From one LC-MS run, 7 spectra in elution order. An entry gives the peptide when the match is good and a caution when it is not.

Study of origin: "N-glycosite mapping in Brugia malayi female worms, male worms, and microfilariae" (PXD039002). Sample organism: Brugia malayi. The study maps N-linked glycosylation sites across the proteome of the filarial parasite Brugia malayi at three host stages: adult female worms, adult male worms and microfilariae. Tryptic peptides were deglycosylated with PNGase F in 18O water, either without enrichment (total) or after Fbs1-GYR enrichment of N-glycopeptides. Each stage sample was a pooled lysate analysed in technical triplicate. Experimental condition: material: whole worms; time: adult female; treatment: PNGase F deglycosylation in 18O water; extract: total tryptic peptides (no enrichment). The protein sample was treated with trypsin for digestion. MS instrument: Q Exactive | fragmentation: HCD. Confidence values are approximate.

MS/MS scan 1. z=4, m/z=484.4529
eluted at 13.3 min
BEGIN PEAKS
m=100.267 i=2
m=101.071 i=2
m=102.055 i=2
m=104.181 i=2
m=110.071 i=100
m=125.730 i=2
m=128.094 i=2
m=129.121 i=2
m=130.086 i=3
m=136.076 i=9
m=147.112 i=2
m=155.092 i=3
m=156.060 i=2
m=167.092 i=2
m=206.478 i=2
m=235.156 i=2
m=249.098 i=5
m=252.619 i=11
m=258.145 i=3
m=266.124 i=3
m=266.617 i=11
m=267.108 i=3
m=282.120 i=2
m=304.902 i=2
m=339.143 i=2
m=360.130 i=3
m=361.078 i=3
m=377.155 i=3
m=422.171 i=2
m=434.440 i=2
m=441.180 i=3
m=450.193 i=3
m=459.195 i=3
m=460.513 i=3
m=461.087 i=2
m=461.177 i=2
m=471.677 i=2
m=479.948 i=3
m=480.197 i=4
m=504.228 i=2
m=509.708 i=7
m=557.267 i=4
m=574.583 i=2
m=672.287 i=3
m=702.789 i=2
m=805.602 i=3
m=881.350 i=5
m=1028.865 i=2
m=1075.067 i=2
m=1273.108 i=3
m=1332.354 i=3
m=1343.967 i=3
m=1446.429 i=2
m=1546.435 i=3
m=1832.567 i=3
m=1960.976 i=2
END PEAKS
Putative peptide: HQEHGYEHQN[Deamidated]DSGHEK at M+2 (65%) or HQEHGYEHQ[Deamidated]NDSGHEK at M+2 (20%)
Precursor neutral mass: 1933.782 Da (M+2 peak)
Peak identities for the first candidate: 147.112 -> y1+, 557.267 -> y5+, 672.287 -> y6+, 266.124 -> b2+, 266.617 -> b4++, 881.350 -> b7+, 441.180 -> b7++, 509.708 -> b8++, 130.086 -> y1-NH3+, 258.145 -> y2-H2O+, 249.098 -> b2-NH3+, 377.155 -> b3-H2O+, 267.108 -> internal EH, 282.120 -> internal SGH, 101.071 -> imm Q, 102.055 -> imm E, 110.071 -> imm H, 136.076 -> imm Y

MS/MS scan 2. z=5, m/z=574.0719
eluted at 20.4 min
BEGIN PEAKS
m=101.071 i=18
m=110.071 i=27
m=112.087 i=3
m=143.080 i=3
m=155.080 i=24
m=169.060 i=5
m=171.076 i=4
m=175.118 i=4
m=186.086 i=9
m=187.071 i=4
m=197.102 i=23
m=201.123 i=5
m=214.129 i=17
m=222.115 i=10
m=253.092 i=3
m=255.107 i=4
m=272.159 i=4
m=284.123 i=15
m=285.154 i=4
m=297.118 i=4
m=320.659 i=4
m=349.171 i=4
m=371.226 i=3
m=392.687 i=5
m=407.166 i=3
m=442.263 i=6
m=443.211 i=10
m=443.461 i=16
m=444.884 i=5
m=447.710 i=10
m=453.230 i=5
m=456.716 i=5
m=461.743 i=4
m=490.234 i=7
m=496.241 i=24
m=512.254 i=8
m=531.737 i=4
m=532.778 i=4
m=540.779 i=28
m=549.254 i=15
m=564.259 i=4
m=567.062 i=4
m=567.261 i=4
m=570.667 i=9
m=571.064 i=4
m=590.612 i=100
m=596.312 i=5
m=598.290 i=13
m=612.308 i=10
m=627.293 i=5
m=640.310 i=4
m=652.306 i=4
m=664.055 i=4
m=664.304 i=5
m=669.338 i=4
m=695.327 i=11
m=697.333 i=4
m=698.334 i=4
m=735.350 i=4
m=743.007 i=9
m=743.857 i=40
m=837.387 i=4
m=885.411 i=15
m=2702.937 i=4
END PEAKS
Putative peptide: GRP[Oxidation]GQQGSQGQPGEPGHDGTP[Oxidation]GRP[Oxidation]GPPGR (25%) or GRP[Oxidation]GQQGSQGQPGEPGHDGTP[Oxidation]GRPGPP[Oxidation]GR (25%) or GRP[Oxidation]GQQGSQGQPGEPGHDGTPGRP[Oxidation]GPP[Oxidation]GR (20%)
Precursor neutral mass: 2865.323 Da
Peak identities for the first candidate: 175.118 -> y1+, 596.312 -> y6+, 461.743 -> y9++, 540.779 -> y11++, 598.290 -> y12++, 444.884 -> y13+++, 695.327 -> y14++, 743.857 -> y15++, 496.241 -> y15+++, 885.411 -> y18++, 590.612 -> y18+++, 652.306 -> y20+++, 743.007 -> y23+++, 214.129 -> b2+, 512.254 -> b5+, 640.310 -> b6+, 320.659 -> b6++, 697.333 -> b7+, 349.171 -> b7++, 392.687 -> b8++, 456.716 -> b9++, 549.254 -> b11++, 453.230 -> y9-NH3++, 735.350 -> y15-NH3++, 197.102 -> b2-NH3+, 447.710 -> b9-H2O++, 669.338 -> a7+, 570.667 -> parent-NH3^5, 143.080 -> internal P[Oxidation]G-CO, 155.080 -> internal PG, 169.060 -> internal GE-H2O, 171.076 -> internal P[Oxidation]G, 186.086 -> internal GQ, 187.071 -> internal GE, 253.092 -> internal HD, 284.123 -> internal PGE, 407.166 -> internal PGHD, 101.071 -> imm Q, 110.071 -> imm H, 112.087 -> imm R-NH3

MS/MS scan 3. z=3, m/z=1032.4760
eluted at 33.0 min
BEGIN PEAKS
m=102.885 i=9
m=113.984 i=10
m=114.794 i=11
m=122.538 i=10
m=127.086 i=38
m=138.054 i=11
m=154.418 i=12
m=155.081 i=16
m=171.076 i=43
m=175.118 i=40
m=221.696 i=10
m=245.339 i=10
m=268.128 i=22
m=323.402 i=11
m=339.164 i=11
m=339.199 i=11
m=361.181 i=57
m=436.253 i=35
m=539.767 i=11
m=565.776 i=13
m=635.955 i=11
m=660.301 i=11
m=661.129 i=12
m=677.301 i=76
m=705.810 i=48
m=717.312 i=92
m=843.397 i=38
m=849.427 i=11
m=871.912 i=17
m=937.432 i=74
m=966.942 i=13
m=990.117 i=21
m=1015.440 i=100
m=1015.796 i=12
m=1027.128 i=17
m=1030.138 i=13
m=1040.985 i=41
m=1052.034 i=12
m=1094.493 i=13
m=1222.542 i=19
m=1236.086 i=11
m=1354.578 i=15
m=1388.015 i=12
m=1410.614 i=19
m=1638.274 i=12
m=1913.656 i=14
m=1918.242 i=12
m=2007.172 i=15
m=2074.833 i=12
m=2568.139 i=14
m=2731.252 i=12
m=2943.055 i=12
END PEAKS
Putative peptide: AGPP[Oxidation]GRP[Oxidation]GNSGNAGPP[Oxidation]GPVGP[Oxidation]PGAP[Oxidation]GQP[Oxidation]GADGER (20%) or AGP[Oxidation]PGRP[Oxidation]GNSGNAGPP[Oxidation]GPVGPP[Oxidation]GAP[Oxidation]GQP[Oxidation]GADGER (20%)
Precursor neutral mass: 3094.406 Da
Peak identities for the first candidate: 175.118 -> y1+, 361.181 -> y3+, 717.312 -> y7+, 1015.440 -> y10+, 677.301 -> y14++, 1410.614 -> y15+, 705.810 -> y15++, 937.432 -> y20++, 339.164 -> b4+, 1094.493 -> b12+, 1222.542 -> b14+, 660.301 -> b15++, 843.397 -> b19++, 871.912 -> b20++, 1040.985 -> b24++, 127.086 -> internal GP-CO, 155.081 -> internal GP, 171.076 -> internal P[Oxidation]G, 268.128 -> internal GPP[Oxidation]

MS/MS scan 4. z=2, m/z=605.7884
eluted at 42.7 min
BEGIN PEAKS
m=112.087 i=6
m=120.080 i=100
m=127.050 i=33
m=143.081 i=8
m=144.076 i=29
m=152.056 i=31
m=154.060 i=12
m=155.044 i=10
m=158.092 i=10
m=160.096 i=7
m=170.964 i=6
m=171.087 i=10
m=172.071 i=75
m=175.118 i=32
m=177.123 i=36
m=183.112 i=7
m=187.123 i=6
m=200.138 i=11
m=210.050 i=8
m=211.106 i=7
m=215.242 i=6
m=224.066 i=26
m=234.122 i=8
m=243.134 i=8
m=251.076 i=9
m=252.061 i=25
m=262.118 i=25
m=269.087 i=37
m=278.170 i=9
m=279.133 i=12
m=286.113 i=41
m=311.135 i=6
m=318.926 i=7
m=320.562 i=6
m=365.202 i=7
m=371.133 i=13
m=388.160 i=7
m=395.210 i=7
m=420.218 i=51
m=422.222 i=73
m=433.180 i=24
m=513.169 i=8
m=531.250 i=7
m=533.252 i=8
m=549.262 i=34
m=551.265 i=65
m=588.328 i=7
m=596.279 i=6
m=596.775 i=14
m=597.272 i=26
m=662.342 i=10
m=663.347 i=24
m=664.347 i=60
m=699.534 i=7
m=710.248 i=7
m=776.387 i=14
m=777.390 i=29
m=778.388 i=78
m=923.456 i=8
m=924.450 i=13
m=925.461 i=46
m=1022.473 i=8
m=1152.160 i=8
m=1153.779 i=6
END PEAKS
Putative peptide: NGNFNLEGSTR at M+2 (99%)
Calculated mass: 1207.5582 Da
Precursor neutral mass: 1209.562 Da (M+2 peak)
Peak identities: 175.118 -> y1+, 420.218 -> y4+, 549.262 -> y5+, 662.342 -> y6+, 776.387 -> y7+, 923.456 -> y8+, 172.071 -> b2+, 286.113 -> b3+, 433.180 -> b4+, 158.092 -> y1-NH3+, 531.250 -> y5-H2O+, 154.060 -> b2-H2O+, 155.044 -> b2-NH3+, 269.087 -> b3-NH3+, 144.076 -> a2+, 112.087 -> imm R-NH3, 120.080 -> imm F, 663.347 -> y6+ iso1, 664.347 -> y6+ iso2, 777.390 -> y7+ iso1, 778.388 -> y7+ iso2

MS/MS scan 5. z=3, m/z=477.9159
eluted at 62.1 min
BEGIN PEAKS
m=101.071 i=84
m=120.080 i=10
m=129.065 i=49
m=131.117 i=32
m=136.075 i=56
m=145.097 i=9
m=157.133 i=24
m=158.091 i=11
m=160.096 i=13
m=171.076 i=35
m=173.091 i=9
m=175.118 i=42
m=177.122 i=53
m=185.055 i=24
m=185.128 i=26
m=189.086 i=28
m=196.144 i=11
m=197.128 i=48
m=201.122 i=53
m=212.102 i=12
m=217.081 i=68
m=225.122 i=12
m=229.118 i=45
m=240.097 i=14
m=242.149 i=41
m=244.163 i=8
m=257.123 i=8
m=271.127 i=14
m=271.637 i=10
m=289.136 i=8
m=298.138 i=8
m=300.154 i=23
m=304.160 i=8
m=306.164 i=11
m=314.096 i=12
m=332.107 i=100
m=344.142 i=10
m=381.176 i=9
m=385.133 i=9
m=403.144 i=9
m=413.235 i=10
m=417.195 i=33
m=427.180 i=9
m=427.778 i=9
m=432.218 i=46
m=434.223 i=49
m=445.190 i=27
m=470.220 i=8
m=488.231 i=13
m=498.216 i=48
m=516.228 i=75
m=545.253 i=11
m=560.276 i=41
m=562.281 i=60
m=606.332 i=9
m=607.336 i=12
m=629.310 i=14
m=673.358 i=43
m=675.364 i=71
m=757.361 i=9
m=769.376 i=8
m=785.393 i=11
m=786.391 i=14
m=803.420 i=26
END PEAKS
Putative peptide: TDDLALQLQQER at M+2 (99%)
Calculated mass: 1428.7209 Da
Precursor neutral mass: 1430.726 Da (M+2 peak)
Peak identities: 175.118 -> y1+, 304.160 -> y2+, 432.218 -> y3+, 560.276 -> y4+, 673.358 -> y5+, 217.081 -> b2+, 332.107 -> b3+, 445.190 -> b4+, 516.228 -> b5+, 629.310 -> b6+, 158.091 -> y1-NH3+, 271.637 -> y4-H2O++, 314.096 -> b3-H2O+, 427.180 -> b4-H2O+, 498.216 -> b5-H2O+, 189.086 -> a2+, 417.195 -> a4+, 488.231 -> a5+, 300.154 -> internal DLA, 344.142 -> internal DDL, 413.235 -> internal DLAL, 101.071 -> imm Q

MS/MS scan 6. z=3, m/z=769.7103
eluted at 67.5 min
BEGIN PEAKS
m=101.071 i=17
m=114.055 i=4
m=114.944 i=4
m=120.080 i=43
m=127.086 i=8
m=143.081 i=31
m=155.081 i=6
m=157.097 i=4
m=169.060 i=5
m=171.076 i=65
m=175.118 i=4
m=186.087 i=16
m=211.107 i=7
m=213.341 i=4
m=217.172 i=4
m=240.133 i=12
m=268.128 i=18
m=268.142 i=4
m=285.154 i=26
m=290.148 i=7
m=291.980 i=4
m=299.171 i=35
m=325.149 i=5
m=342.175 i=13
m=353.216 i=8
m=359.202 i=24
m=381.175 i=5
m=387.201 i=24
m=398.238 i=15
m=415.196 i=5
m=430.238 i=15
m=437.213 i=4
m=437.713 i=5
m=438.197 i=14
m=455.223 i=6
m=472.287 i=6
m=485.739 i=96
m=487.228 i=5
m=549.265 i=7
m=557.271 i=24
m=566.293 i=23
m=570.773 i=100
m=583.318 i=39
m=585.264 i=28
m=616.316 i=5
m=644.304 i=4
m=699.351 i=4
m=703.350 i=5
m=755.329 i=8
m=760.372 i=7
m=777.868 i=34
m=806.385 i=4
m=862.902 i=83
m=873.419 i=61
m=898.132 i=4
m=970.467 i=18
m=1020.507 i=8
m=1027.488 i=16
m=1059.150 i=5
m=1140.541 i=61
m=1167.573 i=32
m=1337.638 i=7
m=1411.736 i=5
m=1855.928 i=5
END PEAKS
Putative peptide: IGQVGQP[Oxidation]GPP[Oxidation]GFP[Oxidation]GPP[Oxidation]GSWAPSR (70%)
Precursor neutral mass: 2306.109 Da
Peak identities: 175.118 -> y1+, 359.202 -> y3+, 430.238 -> y4+, 616.316 -> y5+, 703.350 -> y6+, 760.372 -> y7+, 873.419 -> y8+, 437.213 -> y8++, 970.467 -> y9+, 485.739 -> y9++, 1027.488 -> y10+, 1140.541 -> y11+, 570.773 -> y11++, 644.304 -> y12++, 777.868 -> y15++, 806.385 -> y16++, 862.902 -> y17++, 299.171 -> b3+, 398.238 -> b4+, 583.318 -> b6+, 1020.507 -> b11+, 1167.573 -> b12+, 1337.638 -> b14+, 342.175 -> y3-NH3+, 566.293 -> b6-NH3+, 127.086 -> internal GP-CO, 143.081 -> internal P[Oxidation]G-CO, 155.081 -> internal GP, 157.097 -> internal VG, 171.076 -> internal P[Oxidation]G, 186.087 -> internal GQ, 211.107 -> internal PP[Oxidation], 268.128 -> internal P[Oxidation]GP, 285.154 -> internal GQV, 325.149 -> internal GPP[Oxidation]G, 381.175 -> internal P[Oxidation]GPP[Oxidation], 415.196 -> internal PP[Oxidation]GF, 438.197 -> internal P[Oxidation]GPP[Oxidation]G, 585.264 -> internal P[Oxidation]GPP[Oxidation]GF, 101.071 -> imm Q, 120.080 -> imm F

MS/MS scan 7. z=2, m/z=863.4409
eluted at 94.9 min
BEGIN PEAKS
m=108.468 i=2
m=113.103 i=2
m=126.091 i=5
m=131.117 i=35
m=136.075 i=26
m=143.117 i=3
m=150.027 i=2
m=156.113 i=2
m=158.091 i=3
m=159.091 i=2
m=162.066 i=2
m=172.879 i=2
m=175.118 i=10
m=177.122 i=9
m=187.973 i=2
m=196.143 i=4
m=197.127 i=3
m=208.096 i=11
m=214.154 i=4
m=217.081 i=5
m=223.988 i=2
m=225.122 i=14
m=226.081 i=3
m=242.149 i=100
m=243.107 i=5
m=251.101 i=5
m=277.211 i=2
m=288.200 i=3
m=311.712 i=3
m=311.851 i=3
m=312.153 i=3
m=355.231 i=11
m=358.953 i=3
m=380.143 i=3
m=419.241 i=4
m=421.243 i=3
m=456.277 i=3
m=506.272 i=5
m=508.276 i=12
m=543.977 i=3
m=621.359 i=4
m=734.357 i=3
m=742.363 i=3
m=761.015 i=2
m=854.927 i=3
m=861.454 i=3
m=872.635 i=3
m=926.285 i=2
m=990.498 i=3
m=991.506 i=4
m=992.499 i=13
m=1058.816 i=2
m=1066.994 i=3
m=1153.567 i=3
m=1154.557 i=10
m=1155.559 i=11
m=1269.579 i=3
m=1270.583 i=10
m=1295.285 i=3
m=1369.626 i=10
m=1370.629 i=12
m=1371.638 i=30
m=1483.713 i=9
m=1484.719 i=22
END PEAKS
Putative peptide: LQITDYENQLSMLR at M+2 (99%)
Calculated mass: 1722.8611 Da
Precursor neutral mass: 1724.867 Da (M+2 peak)
Peak identities: 175.118 -> y1+, 288.200 -> y2+, 419.241 -> y3+, 506.272 -> y4+, 861.454 -> y7+, 990.498 -> y8+, 1153.567 -> y9+, 1369.626 -> y11+, 242.149 -> b2+, 355.231 -> b3+, 456.277 -> b4+, 158.091 -> y1-NH3+, 225.122 -> b2-NH3+, 214.154 -> a2+, 217.081 -> internal TD, 243.107 -> internal NQ, 380.143 -> internal TDY, 136.075 -> imm Y, 991.506 -> y8+ iso1, 1370.629 -> y11+ iso1, 1371.638 -> y11+ iso2